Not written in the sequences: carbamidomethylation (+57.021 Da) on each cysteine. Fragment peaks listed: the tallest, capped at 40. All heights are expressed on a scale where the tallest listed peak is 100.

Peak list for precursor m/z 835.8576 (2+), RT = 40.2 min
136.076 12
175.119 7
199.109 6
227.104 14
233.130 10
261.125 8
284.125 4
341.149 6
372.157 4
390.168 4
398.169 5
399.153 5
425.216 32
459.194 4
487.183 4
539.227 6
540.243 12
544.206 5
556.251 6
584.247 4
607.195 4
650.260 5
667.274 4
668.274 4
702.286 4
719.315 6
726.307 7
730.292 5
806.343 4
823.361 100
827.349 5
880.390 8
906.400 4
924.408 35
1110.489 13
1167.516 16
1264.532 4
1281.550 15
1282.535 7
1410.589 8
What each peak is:
- y7, 823.36
- y8, 924.41
- y3, 425.22
- y10, 1167.52
- y11, 1281.55
- int PE, 227.10
- y9, 1110.49
- y4, 540.24
- Imm-Y, 136.08
- a2, 233.13
- b2, 261.13
- y12, 1410.59
- y6, 726.31
- y1, 175.12
- int PEN, 341.15
- int TP, 199.11
- int PENG, 398.17
- int PGED, 399.15
- b5-NH3, 544.21
- b6-NH3, 730.29
- prec-NH3 2+, 827.35
- b3-H2O, 372.16
- b4-NH3, 487.18
- y7-NH3, 806.34
- y8-H2O, 906.40
- b3, 390.17
- int PGE, 284.13
- int PENGW, 584.25
- y11-NH3, 1264.53
Match: YPENGWTPGEDSYR (0.99)
PTMs: none
Theoretical neutral mass: 1669.7009 Da
Source protein: Neuropilin-1 (NRP1, O14786)
Species: Homo sapiens
Neutral mass: 1669.701 Da
Stretches of unproven order: Y1-P2, G9-E10, S12-Y13

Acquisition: The sample comes from Homo sapiens. Precursors were fragmented using HCD.